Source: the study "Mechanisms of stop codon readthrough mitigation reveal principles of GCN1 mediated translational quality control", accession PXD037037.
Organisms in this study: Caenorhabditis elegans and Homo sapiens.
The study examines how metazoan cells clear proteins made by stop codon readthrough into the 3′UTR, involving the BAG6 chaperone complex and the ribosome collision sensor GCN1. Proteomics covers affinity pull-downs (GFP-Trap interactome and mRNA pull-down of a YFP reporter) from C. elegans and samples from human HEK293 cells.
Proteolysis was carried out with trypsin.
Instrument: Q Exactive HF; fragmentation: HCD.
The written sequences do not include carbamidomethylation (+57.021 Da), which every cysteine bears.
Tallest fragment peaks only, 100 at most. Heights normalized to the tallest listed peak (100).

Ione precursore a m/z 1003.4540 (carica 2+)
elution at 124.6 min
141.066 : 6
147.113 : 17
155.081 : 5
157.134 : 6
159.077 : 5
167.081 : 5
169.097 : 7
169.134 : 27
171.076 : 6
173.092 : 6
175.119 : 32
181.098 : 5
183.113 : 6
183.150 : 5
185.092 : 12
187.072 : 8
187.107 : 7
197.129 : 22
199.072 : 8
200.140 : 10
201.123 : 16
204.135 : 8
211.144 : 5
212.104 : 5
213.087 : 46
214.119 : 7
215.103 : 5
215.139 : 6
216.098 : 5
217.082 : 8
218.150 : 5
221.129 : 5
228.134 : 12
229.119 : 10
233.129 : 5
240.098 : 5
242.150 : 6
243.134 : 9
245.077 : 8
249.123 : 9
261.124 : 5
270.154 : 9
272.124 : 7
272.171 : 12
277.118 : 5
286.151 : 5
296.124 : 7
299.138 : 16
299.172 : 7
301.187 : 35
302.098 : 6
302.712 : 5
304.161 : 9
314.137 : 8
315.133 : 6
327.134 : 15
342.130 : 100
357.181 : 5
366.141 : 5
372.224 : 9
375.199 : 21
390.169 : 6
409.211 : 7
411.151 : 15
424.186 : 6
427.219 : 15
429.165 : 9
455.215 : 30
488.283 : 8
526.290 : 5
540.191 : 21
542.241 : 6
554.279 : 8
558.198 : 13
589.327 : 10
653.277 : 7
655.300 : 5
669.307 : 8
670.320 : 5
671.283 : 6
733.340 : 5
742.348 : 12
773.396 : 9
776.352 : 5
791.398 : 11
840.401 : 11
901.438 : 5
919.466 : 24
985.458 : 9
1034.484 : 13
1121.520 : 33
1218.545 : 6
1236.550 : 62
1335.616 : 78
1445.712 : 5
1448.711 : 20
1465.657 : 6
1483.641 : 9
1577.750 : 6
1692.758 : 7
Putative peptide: ESPDEIVDSDQW[Oxidation]TLAER
Reliability: probable
Modifications: oxidation on W12 | Calculated mass: 2004.8912 Da | Precursor error: +1.1 ppm | Bond coverage: 15 of 16 | Protein's organism: Caenorhabditis elegans | Neutral mass: 2004.893 Da | Order taken from the database: E1-S2
Annotation:
m/z 175.12: y(1)
m/z 199.07: b(2)-18
m/z 217.08: b(2)
m/z 286.15: y(2)-18
m/z 296.12: b(3)-18
m/z 304.16: y(2)
m/z 314.14: b(3)
m/z 342.13: int. PDE
m/z 357.18: y(3)-18
m/z 375.20: y(3)
m/z 411.15: b(4)-18
m/z 429.17: b(4)
m/z 455.22: int. PDEI
m/z 488.28: y(4)
m/z 540.19: b(5)-18
m/z 554.28: int. PDEIV
m/z 558.20: b(5)
m/z 589.33: y(5)
m/z 653.28: b(6)-18
m/z 669.31: int. PDEIVD
m/z 671.28: b(6)
m/z 773.40: y(6)-18
m/z 791.40: y(6)
m/z 901.44: y(7)-18
m/z 919.47: y(7)
m/z 1034.48: y(8)
m/z 1121.52: y(9)
m/z 1218.55: y(10)-18
m/z 1236.55: y(10)
m/z 1335.62: y(11)
m/z 1448.71: y(12)
m/z 1577.75: y(13)
m/z 1692.76: y(14)